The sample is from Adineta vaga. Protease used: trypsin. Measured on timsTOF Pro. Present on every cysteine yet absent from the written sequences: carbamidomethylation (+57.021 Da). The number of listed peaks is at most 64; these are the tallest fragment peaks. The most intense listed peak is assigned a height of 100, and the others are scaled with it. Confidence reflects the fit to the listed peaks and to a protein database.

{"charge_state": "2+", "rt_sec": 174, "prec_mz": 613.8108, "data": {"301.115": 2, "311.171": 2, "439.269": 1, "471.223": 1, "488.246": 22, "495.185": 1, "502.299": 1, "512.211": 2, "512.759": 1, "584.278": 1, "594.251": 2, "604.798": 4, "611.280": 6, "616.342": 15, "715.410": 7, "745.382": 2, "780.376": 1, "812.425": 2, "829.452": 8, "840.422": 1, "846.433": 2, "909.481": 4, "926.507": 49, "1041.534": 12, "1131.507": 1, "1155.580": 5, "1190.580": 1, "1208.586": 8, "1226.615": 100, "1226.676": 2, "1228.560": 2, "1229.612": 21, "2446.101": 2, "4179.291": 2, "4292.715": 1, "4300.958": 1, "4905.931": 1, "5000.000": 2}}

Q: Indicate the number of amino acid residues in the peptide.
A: Residues: 11.

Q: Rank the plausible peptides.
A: ANDPNVKPSER
Probability correct: 99%

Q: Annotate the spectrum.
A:
ion	m/z
b3	301.115
internal PNV	311.171
internal PNVK	439.269
y4-NH3	471.223
y4	488.246
b5-NH3	495.185
b5	512.211
y9-NH3++	512.759
b6-NH3	594.251
b6	611.280
y5	616.342
y6	715.410
y7-NH3	812.425
y7	829.452
y8-NH3	909.481
y8	926.507
y9	1041.534
y10	1155.580
p	1226.615

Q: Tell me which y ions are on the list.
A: y4, y5, y6, y7, y8, y9 and y10.

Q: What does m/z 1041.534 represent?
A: The peak at m/z 1041.534 is assigned to y9, which represents the last 9 residues (DPNVKPSER), charge 1+.